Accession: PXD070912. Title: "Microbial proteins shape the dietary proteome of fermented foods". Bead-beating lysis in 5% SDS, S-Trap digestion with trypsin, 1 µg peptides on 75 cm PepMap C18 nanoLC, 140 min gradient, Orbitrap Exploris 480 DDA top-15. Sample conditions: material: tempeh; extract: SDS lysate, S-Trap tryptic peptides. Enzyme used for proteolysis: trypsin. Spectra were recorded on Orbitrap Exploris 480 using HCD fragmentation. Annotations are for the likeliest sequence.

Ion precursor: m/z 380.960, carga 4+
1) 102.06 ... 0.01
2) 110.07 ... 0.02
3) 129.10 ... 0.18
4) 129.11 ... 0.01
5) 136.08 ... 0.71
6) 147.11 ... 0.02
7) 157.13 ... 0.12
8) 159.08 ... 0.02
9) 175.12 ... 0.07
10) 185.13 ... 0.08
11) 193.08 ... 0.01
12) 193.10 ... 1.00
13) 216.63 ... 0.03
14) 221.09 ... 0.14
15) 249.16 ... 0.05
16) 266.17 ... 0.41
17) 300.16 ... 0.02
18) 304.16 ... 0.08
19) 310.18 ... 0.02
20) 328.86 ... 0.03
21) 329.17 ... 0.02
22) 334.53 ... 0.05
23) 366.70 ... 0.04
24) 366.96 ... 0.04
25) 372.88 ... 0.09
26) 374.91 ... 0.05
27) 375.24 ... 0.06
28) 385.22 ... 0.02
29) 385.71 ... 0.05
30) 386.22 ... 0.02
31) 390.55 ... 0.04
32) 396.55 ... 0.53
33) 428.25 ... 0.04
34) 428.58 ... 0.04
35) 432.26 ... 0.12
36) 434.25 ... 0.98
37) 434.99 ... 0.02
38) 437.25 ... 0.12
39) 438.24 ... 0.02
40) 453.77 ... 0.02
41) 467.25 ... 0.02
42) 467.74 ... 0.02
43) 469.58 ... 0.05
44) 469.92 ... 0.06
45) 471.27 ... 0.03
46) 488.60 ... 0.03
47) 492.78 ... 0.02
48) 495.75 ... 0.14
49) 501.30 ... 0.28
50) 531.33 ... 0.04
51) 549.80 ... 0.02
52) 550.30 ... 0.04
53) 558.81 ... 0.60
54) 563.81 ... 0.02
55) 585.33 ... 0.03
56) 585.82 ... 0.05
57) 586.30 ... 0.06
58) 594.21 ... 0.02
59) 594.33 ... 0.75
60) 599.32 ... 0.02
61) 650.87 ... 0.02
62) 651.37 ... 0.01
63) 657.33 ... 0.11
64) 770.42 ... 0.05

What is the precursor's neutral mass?
Subtract 1.00728 from the m/z and multiply the result by 4: 1519.811 Da.

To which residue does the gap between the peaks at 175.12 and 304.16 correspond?
A gap of 129.04 fits glutamate (E), residue mass 129.04.

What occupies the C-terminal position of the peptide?
Arginine (R).

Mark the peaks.
175.12 -> y1; 304.16 -> y2; 432.26 -> y3; 216.63 -> y3²⁺; 531.33 -> y4; 266.17 -> y4²⁺; 437.25 -> y7²⁺; 501.30 -> y8²⁺; 334.53 -> y8³⁺; 558.81 -> y9²⁺; 372.88 -> y9³⁺; 594.33 -> y10²⁺; 396.55 -> y10³⁺; 650.87 -> y11²⁺; 434.25 -> y11³⁺; 488.60 -> y12³⁺; 366.70 -> y12⁴⁺; 221.09 -> b2; 438.24 -> b8²⁺; 495.75 -> b9²⁺; 492.78 -> y8-NH3²⁺; 549.80 -> y9-H2O²⁺; 550.30 -> y9-NH3²⁺; 585.33 -> y10-H2O²⁺; 585.82 -> y10-NH3²⁺; 193.10 -> a2; 157.13 -> internal-LA-CO; 185.13 -> internal-LA; 428.25 -> internal-LADK; 471.27 -> internal-DKAR; 102.06 -> imm. E; 129.11 -> imm. R; 136.08 -> imm. Y; 366.96 -> y12⁴⁺ 13C

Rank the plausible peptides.
1) GYLADKARDVKER - almost certain, 99%